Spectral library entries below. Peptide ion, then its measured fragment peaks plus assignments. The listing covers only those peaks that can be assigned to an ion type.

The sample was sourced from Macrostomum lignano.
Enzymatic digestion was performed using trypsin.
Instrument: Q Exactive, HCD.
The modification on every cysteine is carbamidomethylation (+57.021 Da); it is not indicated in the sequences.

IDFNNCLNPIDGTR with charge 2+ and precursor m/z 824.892
120.081	95 "F immonium"
133.043	15 "C(cam) immonium"
175.119	25 "y_1"
183.149	10 "PI-CO internal"
201.124	17 "a_2"
211.144	7 "PI internal"
212.103	24 "NP internal"
229.118	26 "b_2"
262.119	16 "FN internal"
333.188	100 "y_3"
376.160	7 "FNN internal"
448.216	18 "y_4"
658.353	82 "y_6"
772.395	29 "y_7"
885.483	15 "y_8"
1045.508	11 "y_9"
ID confidence: 99%

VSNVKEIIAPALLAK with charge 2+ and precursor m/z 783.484
129.102	100 "y_1-H2O"
130.087	23 "y_1-NH3"
147.113	35 "y_1"
169.097	35 "b_2-H2O"
200.140	13 "y_2-H2O"
202.083	15 "SN internal"
218.150	47 "y_2"
228.171	10 "VK internal"
240.134	18 "APA internal"
282.181	27 "IAP internal"
283.140	30 "b_3-H2O"
301.151	62 "b_3"
331.234	27 "y_3"
353.218	14 "IAPA internal"
372.224	34 "a_4"
395.266	12 "IIAP internal"
400.219	25 "b_4"
444.319	12 "y_4"
466.303	18 "PALLA internal"
612.408	47 "y_6"
657.357	15 "b_6"
683.446	25 "y_7"
770.442	11 "b_7"
796.530	20 "y_8"
909.615	15 "y_9"
954.562	14 "b_9"
1038.656	19 "y_10"
1166.749	13 "y_11"
ID confidence: 99%